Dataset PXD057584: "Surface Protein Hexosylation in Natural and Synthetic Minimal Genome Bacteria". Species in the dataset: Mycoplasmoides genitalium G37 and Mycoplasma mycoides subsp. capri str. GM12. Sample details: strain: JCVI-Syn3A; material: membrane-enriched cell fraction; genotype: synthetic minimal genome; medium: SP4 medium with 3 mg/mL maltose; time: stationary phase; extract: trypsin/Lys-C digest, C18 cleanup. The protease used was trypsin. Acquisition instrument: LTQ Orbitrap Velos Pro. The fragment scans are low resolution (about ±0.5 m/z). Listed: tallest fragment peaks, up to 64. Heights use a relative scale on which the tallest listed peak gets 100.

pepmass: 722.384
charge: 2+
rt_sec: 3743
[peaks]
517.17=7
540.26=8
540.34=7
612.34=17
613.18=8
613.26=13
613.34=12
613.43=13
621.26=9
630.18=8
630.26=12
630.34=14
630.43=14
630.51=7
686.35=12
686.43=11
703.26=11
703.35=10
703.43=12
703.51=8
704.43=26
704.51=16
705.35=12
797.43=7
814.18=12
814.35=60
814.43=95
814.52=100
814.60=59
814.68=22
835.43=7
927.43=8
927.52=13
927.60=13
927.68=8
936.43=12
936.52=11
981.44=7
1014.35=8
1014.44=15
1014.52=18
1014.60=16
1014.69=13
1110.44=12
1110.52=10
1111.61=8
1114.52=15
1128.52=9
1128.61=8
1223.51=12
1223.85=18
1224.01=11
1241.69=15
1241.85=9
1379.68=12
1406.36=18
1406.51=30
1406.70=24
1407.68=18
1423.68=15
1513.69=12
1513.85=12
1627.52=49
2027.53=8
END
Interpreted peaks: y7 = 814.52 | y8 = 927.52 | y9 = 1014.52 | y10 = 1128.52 | y11 = 1241.69 | b5 = 517.17 | b6 = 630.34 | y7-NH3 = 797.43 | y10-H2O = 1110.52 | b6-H2O = 612.34 | b6-H2O isotope = 613.18
Best match: MALNSLPNTQINK
Confidence in the match: 90%
Modifications: none | Formula: C61H106N18O20S | Intensity explained: 20% | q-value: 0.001 | Measured neutral mass: 1442.753 Da | Stretches of unproven order: M1-A2, P7-K13